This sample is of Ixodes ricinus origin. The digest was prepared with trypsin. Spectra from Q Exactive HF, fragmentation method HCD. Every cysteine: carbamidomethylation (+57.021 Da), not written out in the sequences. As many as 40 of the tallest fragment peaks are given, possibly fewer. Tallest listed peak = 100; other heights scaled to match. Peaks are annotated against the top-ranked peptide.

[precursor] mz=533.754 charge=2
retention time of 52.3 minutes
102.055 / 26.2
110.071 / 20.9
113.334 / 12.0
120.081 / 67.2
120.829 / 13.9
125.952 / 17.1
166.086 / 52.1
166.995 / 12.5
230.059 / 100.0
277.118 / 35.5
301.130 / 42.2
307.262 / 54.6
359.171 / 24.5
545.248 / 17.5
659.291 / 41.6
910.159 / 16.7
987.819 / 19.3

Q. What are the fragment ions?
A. 166.086 = y1 +F | 301.130 = b2 +HY | 545.248 = b4 +PF | 659.291 = b5 +N | 277.118 = y2-H2O | 359.171 = PFN internal | 102.055 = imm E | 110.071 = imm H | 120.081 = imm F

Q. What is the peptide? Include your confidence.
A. HYPFNIEF
Confidence: very high, 99%
Other candidates: -

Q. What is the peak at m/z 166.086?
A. m/z 166.086 is y1: the last residue (F), charge 1+.